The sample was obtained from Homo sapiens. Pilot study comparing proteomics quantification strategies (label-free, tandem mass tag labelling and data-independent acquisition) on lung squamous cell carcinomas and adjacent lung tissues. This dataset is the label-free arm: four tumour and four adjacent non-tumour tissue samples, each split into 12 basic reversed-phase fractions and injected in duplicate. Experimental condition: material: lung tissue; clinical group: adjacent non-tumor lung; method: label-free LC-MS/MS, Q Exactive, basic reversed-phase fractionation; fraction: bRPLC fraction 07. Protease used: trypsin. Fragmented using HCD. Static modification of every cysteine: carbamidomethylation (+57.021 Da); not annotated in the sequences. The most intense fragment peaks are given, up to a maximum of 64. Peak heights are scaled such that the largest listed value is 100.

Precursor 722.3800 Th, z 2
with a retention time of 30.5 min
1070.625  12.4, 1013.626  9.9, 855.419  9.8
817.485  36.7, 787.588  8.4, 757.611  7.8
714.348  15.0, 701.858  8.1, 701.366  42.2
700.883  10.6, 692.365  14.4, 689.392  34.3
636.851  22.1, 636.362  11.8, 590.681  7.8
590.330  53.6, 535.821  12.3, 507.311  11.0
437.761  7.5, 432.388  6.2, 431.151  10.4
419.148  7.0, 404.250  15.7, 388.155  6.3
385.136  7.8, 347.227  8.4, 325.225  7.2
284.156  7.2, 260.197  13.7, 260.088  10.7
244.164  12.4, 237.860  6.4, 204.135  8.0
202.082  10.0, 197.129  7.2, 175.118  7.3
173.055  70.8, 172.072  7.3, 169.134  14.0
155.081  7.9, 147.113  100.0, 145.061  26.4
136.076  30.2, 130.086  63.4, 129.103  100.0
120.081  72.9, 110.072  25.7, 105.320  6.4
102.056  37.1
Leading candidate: [+43.0058]-ESNGPVKVWGSIK
P(correct): 0.99
Mods: carbamylation on the N-terminus
Molecular formula: C64H102N18O20
Precursor mass error: -4.4 ppm
Explained intensity: 65%
Bonds covered: 11 of 12
Measured neutral mass: 1442.745 Da
Fragment ions: 102.056 is E immonium; 129.103 is y1-H2O; 130.086 is y1-NH3; 145.061 is a1; 147.113 is y1; 155.081 is int. GP; 169.134 is int. PV-CO; 172.072 is int. NG; 173.055 is b1; 197.129 is int. PV; 202.082 is int. SN; 260.088 is b2; 260.197 is y2; 325.225 is int. PVK; 347.227 is y3; 404.250 is y4; 431.151 is b4; 507.311 is y9(2+); 535.821 is y10(2+); 590.330 is y5; 636.362 is y12(2+); 689.392 is y6; 817.485 is y7; 1070.625 is y10